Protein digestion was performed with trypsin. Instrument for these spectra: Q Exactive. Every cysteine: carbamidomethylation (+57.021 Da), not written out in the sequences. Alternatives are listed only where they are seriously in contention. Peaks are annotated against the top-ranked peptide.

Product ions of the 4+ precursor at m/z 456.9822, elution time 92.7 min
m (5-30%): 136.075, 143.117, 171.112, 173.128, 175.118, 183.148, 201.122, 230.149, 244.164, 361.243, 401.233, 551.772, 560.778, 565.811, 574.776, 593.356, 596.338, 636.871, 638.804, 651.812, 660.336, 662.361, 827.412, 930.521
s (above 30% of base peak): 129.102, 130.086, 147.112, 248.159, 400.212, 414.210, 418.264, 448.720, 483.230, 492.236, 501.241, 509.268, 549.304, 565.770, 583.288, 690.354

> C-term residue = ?
K, lysine.

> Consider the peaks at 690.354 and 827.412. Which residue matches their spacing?
The step is 137.058; histidine (H) has residue mass 137.059 and matches it.

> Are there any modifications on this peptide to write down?
No, nothing to report.

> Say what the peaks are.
[(147.112, "y1 +K"), (248.159, "y2 +T"), (361.243, "y3 +L"), (418.264, "y4 +G"), (549.304, "y5 +M"), (201.122, "b2 +SI"), (690.354, "b6"), (827.412, "b7 +H"), (414.210, "b7^2+"), (501.241, "b9^2+ +SS"), (574.776, "b10^2+ +F"), (638.804, "b11^2+ +Q"), (129.102, "y1-H2O"), (130.086, "y1-NH3"), (230.149, "y2-H2O"), (401.233, "y4-NH3"), (660.336, "y6-NH3"), (448.720, "b8-H2O^2+"), (492.236, "b9-H2O^2+"), (565.770, "b10-H2O^2+"), (173.128, "a2"), (662.361, "a6"), (143.117, "int(GL-CO)"), (171.112, "int(GL)")]

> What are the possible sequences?
1. SIRDFAHSSFQMGLTK (99%)